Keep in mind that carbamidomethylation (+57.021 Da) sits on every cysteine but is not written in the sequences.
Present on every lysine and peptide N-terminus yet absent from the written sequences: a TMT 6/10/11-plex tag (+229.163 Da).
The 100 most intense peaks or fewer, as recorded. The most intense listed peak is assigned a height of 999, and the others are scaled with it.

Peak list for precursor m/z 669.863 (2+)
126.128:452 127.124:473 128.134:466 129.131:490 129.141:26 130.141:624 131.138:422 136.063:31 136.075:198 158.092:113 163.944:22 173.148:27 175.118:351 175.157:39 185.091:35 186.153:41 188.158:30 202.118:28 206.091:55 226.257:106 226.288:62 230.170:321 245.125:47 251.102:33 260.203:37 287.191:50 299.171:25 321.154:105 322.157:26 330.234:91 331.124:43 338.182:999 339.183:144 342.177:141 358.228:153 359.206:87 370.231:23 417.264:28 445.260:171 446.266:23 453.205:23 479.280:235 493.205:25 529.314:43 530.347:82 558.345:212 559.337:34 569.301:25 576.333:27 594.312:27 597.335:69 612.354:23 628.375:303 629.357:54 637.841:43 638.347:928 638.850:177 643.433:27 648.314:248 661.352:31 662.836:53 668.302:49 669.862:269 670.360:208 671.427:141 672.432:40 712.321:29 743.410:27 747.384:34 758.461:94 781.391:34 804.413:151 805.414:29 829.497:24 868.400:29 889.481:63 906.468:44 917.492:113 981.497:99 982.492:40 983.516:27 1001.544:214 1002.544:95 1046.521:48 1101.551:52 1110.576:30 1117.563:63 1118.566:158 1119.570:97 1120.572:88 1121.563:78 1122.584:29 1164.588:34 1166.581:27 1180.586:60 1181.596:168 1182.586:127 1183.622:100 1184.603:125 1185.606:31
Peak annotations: 338.18 y2, 130.14 reporter ion, 129.13 reporter ion, 127.12 reporter ion, 128.13 reporter ion, 126.13 reporter ion, 131.14 reporter ion, 175.12 y1, 230.17 tag ion, 669.86 precursor++, 1001.54 b8, 558.35 b3, 670.36 precursor++ isotope, 136.08 Y immonium, 445.26 b2, 358.23 b1, 339.18 y2 isotope, 158.09 y1-NH3, 321.15 y2-NH3, 981.50 y9, 1002.54 b8 isotope, 758.46 b5, 330.23 a1, 530.35 a3, 331.12 int(SAGD), 982.49 y9 isotope, 661.35 precursor-NH3++, 417.26 a2, 129.14 reporter ion, 322.16 y2-NH3 isotope, 493.21 y4-NH3, 829.50 b6, 446.27 b2 isotope, 453.21 y3
What it could be: {"QSLISAGDYR": "99%"}
Calculated mass: 1337.7142 Da
Share of listed intensity explained: 57%
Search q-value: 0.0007
Species: Homo sapiens
Observed mass: 1337.711 Da

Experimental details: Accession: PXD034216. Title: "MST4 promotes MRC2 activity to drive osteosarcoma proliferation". Source organism: Homo sapiens. Sample details: strain: SaOS-2; material: osteosarcoma cells; tmt mix: MST4 overexpression and empty vector control, three replicates each. Enzyme used for proteolysis: trypsin. Precursors were fragmented using HCD; instrument: Orbitrap Fusion.